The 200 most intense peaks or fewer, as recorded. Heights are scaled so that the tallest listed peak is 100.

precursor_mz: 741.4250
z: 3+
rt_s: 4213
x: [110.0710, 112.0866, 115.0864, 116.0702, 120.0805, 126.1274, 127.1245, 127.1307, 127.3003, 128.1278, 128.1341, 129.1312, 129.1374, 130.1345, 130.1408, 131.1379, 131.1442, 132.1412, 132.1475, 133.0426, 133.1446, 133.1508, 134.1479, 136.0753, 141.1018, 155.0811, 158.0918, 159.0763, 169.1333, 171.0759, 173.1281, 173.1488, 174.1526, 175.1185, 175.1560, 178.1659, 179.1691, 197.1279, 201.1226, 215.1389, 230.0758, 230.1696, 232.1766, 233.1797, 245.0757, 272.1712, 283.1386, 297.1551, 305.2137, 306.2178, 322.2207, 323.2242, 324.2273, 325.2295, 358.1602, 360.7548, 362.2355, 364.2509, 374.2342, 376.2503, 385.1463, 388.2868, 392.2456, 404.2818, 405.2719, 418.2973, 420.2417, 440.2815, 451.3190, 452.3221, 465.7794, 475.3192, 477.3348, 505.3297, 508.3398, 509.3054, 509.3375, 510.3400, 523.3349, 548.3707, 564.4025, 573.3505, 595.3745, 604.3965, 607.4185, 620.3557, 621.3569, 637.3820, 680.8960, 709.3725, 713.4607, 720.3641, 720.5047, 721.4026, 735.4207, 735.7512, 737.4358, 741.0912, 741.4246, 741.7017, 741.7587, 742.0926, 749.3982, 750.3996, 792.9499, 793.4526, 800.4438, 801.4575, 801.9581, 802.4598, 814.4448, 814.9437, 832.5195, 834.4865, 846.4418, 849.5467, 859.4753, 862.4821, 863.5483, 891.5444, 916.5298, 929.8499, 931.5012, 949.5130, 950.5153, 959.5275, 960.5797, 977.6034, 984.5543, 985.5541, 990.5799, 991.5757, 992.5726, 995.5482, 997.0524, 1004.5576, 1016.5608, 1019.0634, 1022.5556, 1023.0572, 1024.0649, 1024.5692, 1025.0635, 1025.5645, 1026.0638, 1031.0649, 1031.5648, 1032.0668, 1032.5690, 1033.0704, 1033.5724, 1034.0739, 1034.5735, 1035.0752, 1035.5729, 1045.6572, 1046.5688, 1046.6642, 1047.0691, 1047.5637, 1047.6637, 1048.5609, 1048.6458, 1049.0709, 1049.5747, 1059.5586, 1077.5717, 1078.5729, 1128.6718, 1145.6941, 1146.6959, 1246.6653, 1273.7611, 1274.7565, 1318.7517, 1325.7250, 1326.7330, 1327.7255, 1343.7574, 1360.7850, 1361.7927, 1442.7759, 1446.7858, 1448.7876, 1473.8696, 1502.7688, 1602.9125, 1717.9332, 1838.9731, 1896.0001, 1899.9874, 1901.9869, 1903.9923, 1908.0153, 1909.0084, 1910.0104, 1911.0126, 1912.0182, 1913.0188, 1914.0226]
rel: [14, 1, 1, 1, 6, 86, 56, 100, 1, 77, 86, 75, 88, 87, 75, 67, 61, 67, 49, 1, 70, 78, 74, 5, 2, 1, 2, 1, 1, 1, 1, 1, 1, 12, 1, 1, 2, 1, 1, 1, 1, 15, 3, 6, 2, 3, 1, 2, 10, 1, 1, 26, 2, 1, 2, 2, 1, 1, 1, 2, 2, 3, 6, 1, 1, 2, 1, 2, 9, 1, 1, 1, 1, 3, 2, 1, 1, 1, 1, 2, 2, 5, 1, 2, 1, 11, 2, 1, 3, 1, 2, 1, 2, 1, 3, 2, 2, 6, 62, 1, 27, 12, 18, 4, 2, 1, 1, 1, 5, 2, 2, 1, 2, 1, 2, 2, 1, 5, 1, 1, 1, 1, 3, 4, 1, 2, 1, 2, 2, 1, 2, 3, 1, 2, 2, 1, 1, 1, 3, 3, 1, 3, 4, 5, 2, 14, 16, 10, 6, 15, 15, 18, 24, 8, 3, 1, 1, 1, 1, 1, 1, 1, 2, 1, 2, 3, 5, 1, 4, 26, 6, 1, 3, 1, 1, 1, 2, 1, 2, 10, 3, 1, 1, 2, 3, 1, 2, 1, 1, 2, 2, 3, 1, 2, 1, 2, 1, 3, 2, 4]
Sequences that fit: {"(tmtpro)-SLDEISQPAQELK(tmtpro)R": "confident, 99%"}
Mods: a TMTpro tag on the N-terminus and a TMTpro tag on K13
Chemical formula: C84[13C]14H166N22[15N]4O31
Theoretical neutral mass: 2221.2563 Da
Precursor mass error: -1.4 ppm
Backbone bonds with an ion: 13 of 13
What each peak is: imm R-NH3 (112.0866); reporter (126.1274); reporter (127.1245); reporter (127.1307); reporter (128.1278); reporter (128.1341); reporter (129.1312); reporter (129.1374); reporter (130.1345); reporter (130.1408); reporter (131.1379); reporter (131.1442); reporter (132.1412); reporter (132.1475); reporter (133.1446); reporter (133.1508); reporter (134.1479); y1-NH3 (158.0918); int IS-CO (173.1281); y1 (175.1185); int IS (201.1226); int DE (245.0757); int QPA (297.1551); cleaved tag (305.2137); cleaved tag iso1 (306.2178); int LDE (358.1602); y3^2+ (360.7548); a1 (364.2509); b1 (392.2456); a2 (477.3348); b2 (505.3297); y7^2+ (573.3505); y2 (607.4185); b3 (620.3557); b3 iso1 (621.3569); y8^2+ (637.3820); y9^2+ (680.8960); y3 (720.5047); a4 (721.4026); prec-H2O^3+ (735.4207); prec-H2O^3+ iso1 (735.7512); y10^2+ (737.4358); prec^3+ (741.4246); prec^3+ iso1 (741.7587); prec^3+ iso2 (742.0926); b4 (749.3982); b4 iso1 (750.3996); y11-H2O^2+ (792.9499); y11-H2O^2+ iso1 (793.4526); y11^2+ (801.9581); y11^2+ iso1 (802.4598); y4-NH3 (832.5195); a5 (834.4865); y4 (849.5467); y12^2+ (859.4753); b5 (862.4821); b6-H2O (931.5012); b6 (949.5130); b6 iso1 (950.5153); y5-NH3 (960.5797); y5 (977.6034); b13^2+ (1024.5692); b13^2+ iso1 (1025.0635); b13^2+ iso2 (1025.5645); b13^2+ iso3 (1026.0638); y6 (1048.6458); a7 (1049.5747); b7-H2O (1059.5586); b7 (1077.5717); b7 iso1 (1078.5729); y7-NH3 (1128.6718); y7 (1145.6941); y7 iso1 (1146.6959); y8 (1273.7611); y8 iso1 (1274.7565); y9-NH3 (1343.7574); y9 (1360.7850); y9 iso1 (1361.7927); y10 (1473.8696); b11 (1502.7688); y11 (1602.9125); y12 (1717.9332)

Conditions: The sample was sourced from Homo sapiens. Digest: trypsin. These are HCD spectra acquired on Orbitrap Exploris 480.